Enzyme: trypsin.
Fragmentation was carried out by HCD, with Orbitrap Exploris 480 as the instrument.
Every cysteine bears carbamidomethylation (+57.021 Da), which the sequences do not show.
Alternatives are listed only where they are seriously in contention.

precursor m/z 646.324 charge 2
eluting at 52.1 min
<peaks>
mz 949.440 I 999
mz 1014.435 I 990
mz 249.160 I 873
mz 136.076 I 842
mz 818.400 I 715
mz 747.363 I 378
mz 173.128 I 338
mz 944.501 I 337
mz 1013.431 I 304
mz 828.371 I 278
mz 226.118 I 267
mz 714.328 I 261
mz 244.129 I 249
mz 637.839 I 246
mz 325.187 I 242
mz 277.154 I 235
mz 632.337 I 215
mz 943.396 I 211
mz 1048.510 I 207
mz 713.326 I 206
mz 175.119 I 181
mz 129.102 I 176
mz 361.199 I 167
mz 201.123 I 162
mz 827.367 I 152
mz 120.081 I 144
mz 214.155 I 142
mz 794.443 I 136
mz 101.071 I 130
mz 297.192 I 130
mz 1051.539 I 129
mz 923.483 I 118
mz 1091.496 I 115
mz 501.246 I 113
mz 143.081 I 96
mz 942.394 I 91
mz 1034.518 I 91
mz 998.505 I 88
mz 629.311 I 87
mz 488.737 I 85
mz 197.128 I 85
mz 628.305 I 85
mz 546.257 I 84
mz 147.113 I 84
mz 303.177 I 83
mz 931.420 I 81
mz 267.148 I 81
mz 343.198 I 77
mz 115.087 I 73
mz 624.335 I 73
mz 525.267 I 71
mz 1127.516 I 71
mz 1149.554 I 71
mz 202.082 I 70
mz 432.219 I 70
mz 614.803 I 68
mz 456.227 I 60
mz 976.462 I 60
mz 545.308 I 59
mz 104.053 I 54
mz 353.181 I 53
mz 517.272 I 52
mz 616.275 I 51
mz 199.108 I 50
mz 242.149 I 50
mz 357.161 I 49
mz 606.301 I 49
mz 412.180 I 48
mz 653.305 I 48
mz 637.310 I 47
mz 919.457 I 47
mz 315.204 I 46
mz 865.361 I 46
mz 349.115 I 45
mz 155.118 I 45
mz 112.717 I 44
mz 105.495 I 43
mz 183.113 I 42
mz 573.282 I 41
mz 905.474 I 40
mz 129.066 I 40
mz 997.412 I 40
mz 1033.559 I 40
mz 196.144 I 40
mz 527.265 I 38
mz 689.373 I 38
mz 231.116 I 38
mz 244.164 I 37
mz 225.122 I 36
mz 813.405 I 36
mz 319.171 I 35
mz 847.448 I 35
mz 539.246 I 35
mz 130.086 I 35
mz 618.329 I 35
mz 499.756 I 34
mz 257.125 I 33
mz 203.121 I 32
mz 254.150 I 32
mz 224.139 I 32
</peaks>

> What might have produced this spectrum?
AATVMADSIEAGR (probable)

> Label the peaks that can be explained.
y1 175.119; y3 303.177; y4 432.219; y5 545.308; y6 632.337; y7 747.363; y8 818.400; y9 949.440; y10 1048.510; y11 1149.554; b2 143.081; b3 244.129; b4 343.198; b3-H2O 226.118; b4-H2O 325.187; b5-H2O 456.227; b6-H2O 527.265; a2 115.087; a4 315.204; parent-H2O^2 637.310; immonium M 104.053
Probably mixed in: YIADNPDYYR, 2+, precursor 645.29. Ions: b2 277.154; y3 501.246; y4 616.275; y5 713.326; y6 827.367; y7 942.394; y8 1013.431